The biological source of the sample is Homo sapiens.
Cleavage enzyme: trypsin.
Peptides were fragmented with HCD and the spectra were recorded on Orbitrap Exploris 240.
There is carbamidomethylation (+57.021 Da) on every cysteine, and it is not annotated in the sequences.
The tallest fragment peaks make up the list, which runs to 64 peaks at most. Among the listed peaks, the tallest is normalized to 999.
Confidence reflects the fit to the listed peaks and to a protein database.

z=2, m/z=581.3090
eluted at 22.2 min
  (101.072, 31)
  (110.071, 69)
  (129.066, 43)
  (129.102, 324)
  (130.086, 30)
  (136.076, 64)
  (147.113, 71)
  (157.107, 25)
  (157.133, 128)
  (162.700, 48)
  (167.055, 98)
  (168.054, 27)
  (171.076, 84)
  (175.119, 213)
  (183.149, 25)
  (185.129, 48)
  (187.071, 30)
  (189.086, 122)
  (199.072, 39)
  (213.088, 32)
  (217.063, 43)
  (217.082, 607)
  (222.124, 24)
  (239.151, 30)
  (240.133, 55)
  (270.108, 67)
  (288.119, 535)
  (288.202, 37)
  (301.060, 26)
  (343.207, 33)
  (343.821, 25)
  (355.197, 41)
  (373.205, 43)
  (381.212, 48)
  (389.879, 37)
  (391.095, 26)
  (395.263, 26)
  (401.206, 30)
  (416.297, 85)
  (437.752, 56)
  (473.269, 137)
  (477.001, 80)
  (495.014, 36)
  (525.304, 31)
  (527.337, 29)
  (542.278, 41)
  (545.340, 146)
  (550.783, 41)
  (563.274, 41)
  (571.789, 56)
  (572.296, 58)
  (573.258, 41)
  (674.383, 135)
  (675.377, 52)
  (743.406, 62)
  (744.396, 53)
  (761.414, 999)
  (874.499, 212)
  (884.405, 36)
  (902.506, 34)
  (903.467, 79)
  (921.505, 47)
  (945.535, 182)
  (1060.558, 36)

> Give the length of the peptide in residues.
10 amino acid residues.

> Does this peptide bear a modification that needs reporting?
No, none.

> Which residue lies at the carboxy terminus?
R, that is, arginine.

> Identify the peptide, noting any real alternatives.
TDAISEEKLR - high, 99%

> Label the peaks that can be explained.
157.107 (y1-H2O), 157.133 (int. AI-CO), 175.119 (y1), 185.129 (int. AI), 187.071 (int. DA), 189.086 (a2), 199.072 (b2-H2O), 217.082 (b2), 270.108 (b3-H2O), 288.119 (b3), 288.202 (y2), 373.205 (a4), 381.212 (y6^2), 401.206 (b4), 416.297 (y3), 437.752 (y7^2), 473.269 (y8^2), 545.340 (y4), 674.383 (y5), 743.406 (y6-H2O), 761.414 (y6), 874.499 (y7), 945.535 (y8), 1060.558 (y9)

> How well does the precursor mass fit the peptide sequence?
A theoretical m/z of 581.3091 puts the error at -0.2 ppm.

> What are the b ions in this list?
b2, b3 and b4.